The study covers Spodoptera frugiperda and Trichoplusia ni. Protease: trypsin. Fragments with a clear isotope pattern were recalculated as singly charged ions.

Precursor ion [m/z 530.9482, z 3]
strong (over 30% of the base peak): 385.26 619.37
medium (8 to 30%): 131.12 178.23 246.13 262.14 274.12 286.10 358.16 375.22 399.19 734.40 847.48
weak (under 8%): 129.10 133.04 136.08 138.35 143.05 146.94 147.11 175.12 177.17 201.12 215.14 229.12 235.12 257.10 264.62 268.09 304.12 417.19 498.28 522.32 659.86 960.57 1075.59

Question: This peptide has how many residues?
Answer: It contains 13 residues.

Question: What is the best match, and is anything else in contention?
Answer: LC(cam)LEDLLDPHPIR
Assignment confidence: 99%

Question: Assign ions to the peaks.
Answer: 175.12 (y1 +R), 385.26 (y3 +PI), 522.32 (y4 +H), 619.37 (y5 +P), 734.40 (y6 +D), 847.48 (y7 +L), 960.57 (y8 +L), 1075.59 (y9 +D), 274.12 (b2 +LC(cam)), 246.13 (a2), 201.12 (internal DL-CO), 229.12 (internal DL), 235.12 (internal PH), 358.16 (internal LED), 133.04 (immonium C(cam))

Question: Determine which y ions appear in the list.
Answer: y1, y3, y4, y5, y6, y7, y8 and y9.

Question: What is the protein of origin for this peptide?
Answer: Zinc finger protein 26-like (LOC113505494, A0A7E5WU14, Trichoplusia ni), residues 276 to 288.

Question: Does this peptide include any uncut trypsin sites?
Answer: None.